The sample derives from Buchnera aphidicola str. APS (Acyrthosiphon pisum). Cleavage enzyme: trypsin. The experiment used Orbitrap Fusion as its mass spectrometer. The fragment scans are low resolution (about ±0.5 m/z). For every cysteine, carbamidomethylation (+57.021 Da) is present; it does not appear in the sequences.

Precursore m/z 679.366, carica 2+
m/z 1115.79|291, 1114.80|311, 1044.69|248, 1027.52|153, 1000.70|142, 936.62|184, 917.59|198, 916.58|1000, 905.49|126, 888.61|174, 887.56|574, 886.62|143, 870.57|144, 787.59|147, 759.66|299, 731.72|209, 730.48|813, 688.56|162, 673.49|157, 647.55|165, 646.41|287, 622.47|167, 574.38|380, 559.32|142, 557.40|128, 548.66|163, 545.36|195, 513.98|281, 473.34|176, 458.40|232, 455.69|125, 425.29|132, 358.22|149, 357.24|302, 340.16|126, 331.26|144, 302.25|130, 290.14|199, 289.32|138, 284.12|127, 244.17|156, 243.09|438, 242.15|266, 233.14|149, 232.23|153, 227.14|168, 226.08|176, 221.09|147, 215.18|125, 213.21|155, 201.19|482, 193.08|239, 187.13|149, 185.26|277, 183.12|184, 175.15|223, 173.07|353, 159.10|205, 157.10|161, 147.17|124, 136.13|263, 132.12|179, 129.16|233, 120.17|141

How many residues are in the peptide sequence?
Length: 13 residues.

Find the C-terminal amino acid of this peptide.
Residue: arginine (R).

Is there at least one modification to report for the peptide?
No, nothing to report.

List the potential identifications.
{"EALQWGVTGAGLR": "99%"}

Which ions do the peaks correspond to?
y1+ +R at 175.15, y5+ at 473.34, y6+ +T at 574.38, y7+ +V at 673.49, y8+ +G at 730.48, y9+ +W at 916.58, y10+ +Q at 1044.69, b2+ +EA at 201.19, y1-H2O+ at 157.10, y6-NH3+ at 557.40, b2-H2O+ at 183.12, b4-NH3+ at 425.29, a2+ at 173.07, Imm-W at 159.10, y9+ 13C at 917.59

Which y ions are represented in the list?
y1, y5, y6, y7, y8, y9 and y10.

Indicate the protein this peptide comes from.
NADH-quinone oxidoreductase subunit C/D (nuoC, P57254), residues 418 to 430.

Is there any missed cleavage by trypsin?
No missed cleavages.